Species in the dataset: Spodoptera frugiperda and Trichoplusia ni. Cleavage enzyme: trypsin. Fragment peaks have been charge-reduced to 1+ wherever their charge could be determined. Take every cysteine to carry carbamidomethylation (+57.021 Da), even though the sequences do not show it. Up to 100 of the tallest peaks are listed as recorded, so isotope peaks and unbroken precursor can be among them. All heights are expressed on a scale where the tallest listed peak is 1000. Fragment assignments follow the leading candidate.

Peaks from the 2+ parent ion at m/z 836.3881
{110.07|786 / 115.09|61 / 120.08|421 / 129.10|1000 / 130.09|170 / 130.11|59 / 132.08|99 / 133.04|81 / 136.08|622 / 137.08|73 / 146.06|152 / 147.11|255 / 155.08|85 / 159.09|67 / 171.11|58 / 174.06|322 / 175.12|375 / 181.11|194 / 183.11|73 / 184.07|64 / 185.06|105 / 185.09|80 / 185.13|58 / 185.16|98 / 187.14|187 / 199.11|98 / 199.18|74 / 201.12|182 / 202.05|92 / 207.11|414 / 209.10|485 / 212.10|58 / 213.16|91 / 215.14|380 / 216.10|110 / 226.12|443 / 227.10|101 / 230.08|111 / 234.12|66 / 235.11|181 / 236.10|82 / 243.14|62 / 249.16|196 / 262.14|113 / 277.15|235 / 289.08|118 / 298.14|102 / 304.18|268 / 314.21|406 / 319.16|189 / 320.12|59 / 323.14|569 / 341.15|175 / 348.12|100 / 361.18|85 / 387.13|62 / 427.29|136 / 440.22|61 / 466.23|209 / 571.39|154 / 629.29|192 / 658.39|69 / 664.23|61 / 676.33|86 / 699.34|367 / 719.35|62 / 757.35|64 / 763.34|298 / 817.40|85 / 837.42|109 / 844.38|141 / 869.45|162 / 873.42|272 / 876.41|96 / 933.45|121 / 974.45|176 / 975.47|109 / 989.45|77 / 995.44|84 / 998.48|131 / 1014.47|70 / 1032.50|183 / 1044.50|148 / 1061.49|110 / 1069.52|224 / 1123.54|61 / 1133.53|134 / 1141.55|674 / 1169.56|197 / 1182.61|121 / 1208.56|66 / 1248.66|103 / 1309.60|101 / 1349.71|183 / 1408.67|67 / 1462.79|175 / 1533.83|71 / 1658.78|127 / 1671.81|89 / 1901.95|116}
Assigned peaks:
  147.11 y1
  262.14 y2
  319.16 y3
  466.23 y4
  629.29 y5
  757.35 y6
  844.38 y7
  1044.50 y9
  1141.55 y10
  174.06 b1
  289.08 b2
  763.34 b13++
  129.10 y1-H2O
  130.09 y1-NH3
  1123.54 y10-H2O
  146.06 a1
  320.12 FGD internal
  676.33 PSLSQY internal
  120.08 Imm-F
  136.08 Imm-Y
  130.11 y1-H2O isotope
  137.08 Imm-Y isotope
Sequences that fit:
#1 [Acetyl]-MDNKPSLSQYFGDK (99%)
PTMs: acetylation on the N-terminus; Formula: C73H110N18O25S; Calculated mass: 1670.7610 Da; Precursor mass error: +0.4 ppm; Bond coverage: 11 of 13; Residues whose order the peaks leave open: N3-K4, S6-L7